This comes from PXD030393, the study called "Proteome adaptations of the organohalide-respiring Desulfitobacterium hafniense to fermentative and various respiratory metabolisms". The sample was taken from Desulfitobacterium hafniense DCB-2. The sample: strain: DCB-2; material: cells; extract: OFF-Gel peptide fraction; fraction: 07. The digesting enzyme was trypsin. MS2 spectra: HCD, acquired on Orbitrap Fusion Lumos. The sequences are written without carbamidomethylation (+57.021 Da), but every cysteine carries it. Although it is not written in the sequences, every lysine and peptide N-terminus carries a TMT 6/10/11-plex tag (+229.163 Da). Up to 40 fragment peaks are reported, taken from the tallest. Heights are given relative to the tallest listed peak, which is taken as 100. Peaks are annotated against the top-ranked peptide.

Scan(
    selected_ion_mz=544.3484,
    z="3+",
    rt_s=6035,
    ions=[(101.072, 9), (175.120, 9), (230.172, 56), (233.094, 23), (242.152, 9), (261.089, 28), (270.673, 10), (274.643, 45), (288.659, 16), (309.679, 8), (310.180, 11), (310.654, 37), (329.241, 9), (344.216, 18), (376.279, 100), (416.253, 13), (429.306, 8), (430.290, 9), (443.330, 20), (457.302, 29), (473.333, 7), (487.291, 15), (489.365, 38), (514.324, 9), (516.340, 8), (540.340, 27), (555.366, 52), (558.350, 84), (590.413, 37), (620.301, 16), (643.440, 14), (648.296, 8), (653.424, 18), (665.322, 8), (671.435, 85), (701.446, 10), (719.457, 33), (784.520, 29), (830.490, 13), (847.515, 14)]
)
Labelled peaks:
376.279: y1 +K
489.365: y2 +L
590.413: y3 +T
719.457: y4 +E
847.515: y5 +Q
344.216: b1 +N
457.302: b2 +L
558.350: b3 +T
671.435: b4 +I
784.520: b5 +I
701.446: y4-H2O
830.490: y5-NH3
540.340: b3-H2O
653.424: b4-H2O
429.306: a2
643.440: a4
242.152: int. IQ
101.072: Q immonium
230.172: tag ion
Leading candidate: NLTIIQETLK 0.99
Modifications: only the fixed ones | Chemical formula: C68[13C]8H133N15[15N]2O21 | Precursor error: +10.0 ppm | Matched intensity: 63% | Protein's organism: Desulfitobacterium hafniense | Order taken from the database: none